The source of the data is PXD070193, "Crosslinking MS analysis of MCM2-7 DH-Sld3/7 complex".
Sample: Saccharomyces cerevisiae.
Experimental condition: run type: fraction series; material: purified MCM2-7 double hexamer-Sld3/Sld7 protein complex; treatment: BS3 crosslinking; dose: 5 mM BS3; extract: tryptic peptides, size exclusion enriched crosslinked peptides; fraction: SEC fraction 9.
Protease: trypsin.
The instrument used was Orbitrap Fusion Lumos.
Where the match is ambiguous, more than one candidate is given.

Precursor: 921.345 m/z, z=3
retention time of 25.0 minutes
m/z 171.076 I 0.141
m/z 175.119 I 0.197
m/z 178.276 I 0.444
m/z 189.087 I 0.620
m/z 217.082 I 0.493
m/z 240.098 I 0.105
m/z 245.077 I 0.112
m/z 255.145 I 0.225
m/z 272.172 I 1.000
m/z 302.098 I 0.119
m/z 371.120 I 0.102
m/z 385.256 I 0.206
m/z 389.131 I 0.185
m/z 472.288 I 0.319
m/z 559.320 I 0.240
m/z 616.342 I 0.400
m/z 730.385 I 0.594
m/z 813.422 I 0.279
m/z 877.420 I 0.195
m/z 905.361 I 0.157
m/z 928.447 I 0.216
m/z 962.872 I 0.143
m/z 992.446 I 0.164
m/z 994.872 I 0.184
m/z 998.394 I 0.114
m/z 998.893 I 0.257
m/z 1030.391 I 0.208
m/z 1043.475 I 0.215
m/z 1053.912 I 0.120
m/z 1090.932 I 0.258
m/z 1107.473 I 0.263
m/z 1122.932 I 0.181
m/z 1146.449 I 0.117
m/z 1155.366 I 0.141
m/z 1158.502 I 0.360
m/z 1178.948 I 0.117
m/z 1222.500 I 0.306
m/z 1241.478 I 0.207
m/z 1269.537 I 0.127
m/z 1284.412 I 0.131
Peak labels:
- 175.119: y1 +R
- 272.172: y2 +P
- 385.256: y3 +L
- 472.288: y4 +S
- 559.320: y5 +S
- 616.342: y6 +G
- 730.385: y7 +N
- 877.420: y8 +M(+15.99)
- 992.446: y9 +D
- 1107.473: y10 +D
- 1222.500: y11 +D
- 994.872: y17(2+)
- 1030.391: y18(2+) +A
- 1122.932: y20(2+) +GQ
- 217.082: b2 +SE
- 389.131: b4 +GD
- 1155.366: b11
- 1284.412: b12 +E
- 255.145: y2-NH3
- 813.422: y8-CH4SO
- 928.447: y9-CH4SO
- 1043.475: y10-CH4SO
- 1158.502: y11-CH4SO
- 962.872: y17-CH4SO(2+)
- 998.394: y18-CH4SO(2+)
- 1090.932: y20-CH4SO(2+)
- 1178.948: y21-NH3(2+)
- 371.120: b4-H2O
- 189.087: a2
- 245.077: int(DE)
- 302.098: int(EGD)
- 998.893: y18-CH4SO(2+) 13C
First choice: SEGDEGQADEDEQQDDDM(+15.99)NGSSLPR and a sodium ion in place of a proton (+21.982 Da), position not fixed by the fragments
Match probability: 90%
Other contenders: none found
Protein match: DNA replication licensing factor MCM6 (MCM6, P53091)
Location: 206-230
Protein's organism: Saccharomyces cerevisiae
Neutral mass: 2761.013 Da